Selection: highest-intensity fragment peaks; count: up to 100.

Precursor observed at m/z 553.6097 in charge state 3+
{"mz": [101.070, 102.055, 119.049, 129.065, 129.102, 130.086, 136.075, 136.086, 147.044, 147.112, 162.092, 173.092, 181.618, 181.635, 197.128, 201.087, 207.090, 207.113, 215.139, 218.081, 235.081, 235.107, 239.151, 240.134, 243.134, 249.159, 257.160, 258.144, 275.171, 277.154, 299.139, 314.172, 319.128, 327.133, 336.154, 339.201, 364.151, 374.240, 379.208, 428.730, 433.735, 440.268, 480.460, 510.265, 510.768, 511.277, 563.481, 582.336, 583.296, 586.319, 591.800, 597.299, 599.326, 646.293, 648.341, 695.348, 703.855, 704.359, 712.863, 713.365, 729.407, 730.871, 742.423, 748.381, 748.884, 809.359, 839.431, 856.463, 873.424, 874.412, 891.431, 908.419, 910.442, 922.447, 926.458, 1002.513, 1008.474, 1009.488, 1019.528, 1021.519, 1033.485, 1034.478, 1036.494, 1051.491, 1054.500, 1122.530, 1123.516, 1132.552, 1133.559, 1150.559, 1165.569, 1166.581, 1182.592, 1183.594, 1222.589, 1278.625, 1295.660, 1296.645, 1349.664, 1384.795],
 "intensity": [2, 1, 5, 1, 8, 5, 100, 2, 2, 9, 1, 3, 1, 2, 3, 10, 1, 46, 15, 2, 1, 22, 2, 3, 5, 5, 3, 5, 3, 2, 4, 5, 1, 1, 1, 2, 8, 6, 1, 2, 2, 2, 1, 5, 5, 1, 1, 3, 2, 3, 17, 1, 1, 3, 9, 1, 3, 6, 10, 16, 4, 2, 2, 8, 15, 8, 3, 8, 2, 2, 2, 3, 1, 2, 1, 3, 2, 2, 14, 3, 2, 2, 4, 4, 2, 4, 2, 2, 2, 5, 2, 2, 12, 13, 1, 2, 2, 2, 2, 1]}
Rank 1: YAEIYYNRPDVQK (0.99)
Modifications: none
Formula: C76H111N19O23
Mass error: -1.7 ppm
Intensity explained: 73%
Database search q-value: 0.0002
Precursor neutral mass: 1657.807 Da
Stretches of unproven order: P9-D10
Ion assignments: immonium Q at 101.07, immonium E at 102.06, y1-H2O at 129.10, y1-NH3 at 130.09, immonium Y at 136.08, y1 at 147.11, internal AE-CO at 173.09, internal AE at 201.09, a2 at 207.11, internal EI-CO at 215.14, b2 at 235.11, internal EI at 243.13, internal IY-CO at 249.16, y2-H2O at 257.16, y2-NH3 at 258.14, y2 at 275.17, internal IY at 277.15, internal YY-CO at 299.14, internal AEI at 314.17, internal YY at 327.13, a3 at 336.15, b3 at 364.15, y3 at 374.24, y8++ at 510.27, y8++ isotope at 510.77, y5 at 586.32, y9++ at 591.80, y10++ at 648.34, y11-H2O++ at 703.86, y11++ at 712.86, y11++ isotope at 713.37, y6 at 742.42, y12++ at 748.38, y7-NH3 at 839.43, y7 at 856.46, y8 at 1019.53, y9-NH3 at 1165.57, y9-NH3 isotope at 1166.58, y9 at 1182.59, y9 isotope at 1183.59

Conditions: The specimen is from Arabidopsis thaliana. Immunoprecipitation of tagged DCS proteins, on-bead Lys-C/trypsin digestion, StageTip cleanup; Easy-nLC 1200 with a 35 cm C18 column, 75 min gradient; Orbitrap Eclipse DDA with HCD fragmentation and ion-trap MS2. Recorded for this sample: genotype: DCS3 overexpression (HA tag); treatment: immunoprecipitation bait DCS3 (HA tag). Cleavage enzyme: trypsin. Fragmentation by HCD.